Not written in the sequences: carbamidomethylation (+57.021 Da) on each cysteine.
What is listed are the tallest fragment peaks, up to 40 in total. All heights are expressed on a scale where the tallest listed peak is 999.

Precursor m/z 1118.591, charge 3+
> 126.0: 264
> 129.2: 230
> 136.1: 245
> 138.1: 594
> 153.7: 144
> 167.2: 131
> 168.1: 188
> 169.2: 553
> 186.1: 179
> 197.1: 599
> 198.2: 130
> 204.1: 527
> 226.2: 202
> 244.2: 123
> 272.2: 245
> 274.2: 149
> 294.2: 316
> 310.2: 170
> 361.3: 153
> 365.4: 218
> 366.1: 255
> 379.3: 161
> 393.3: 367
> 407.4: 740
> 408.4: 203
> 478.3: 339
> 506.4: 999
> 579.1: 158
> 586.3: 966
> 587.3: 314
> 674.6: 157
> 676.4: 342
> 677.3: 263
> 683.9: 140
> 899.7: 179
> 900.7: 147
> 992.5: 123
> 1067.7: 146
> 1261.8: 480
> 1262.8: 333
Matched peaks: none made
Call: unidentified
Neutral mass: 3352.751 Da

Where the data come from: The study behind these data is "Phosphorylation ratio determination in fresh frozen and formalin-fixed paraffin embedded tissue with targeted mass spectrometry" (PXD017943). The sample originates from Homo sapiens. Sample conditions: material: fresh frozen brain tissue; clinical group: normal brain. Run on Orbitrap Fusion Lumos. Expect fragment mass errors of up to 0.5 m/z.